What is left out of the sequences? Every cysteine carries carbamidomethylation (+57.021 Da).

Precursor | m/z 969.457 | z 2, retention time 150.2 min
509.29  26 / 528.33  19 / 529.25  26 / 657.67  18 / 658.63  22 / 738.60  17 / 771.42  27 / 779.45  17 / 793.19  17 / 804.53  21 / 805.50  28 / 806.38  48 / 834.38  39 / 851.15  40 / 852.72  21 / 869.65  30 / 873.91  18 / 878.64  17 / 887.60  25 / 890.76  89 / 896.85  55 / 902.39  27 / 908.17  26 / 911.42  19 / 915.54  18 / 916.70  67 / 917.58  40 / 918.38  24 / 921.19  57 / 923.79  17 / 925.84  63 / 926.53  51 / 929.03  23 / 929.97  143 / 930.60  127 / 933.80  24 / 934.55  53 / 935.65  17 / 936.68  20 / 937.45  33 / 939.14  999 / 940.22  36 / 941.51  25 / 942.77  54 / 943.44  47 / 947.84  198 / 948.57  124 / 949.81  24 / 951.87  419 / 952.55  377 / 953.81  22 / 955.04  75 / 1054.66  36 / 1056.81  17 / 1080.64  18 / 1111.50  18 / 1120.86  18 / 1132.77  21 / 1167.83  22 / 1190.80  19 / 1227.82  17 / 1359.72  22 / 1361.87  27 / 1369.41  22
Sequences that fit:
1. (+43.01)-DSMTVGHIINEFFEQK, 0.35
2. something unlisted, 0.65
Precursor neutral mass: 1936.899 Da
Assigned peaks: b7 = 771.42, y15++ = 890.76, y7 = 941.51, y8 = 1054.66, y11 = 1361.87

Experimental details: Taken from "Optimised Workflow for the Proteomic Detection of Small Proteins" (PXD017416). Sample: Bacillus subtilis subsp. subtilis str. 168. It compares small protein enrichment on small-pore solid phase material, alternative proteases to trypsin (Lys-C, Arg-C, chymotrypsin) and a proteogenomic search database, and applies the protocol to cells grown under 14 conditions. Sample details: strain: 168 trp+; material: cells; extract: Lys-C digest; method: LTQ Orbitrap Elite, CID. Cleaved with trypsin. Ion dissociation was performed by CID. Fragment masses are of low resolution, good to about 0.5 m/z.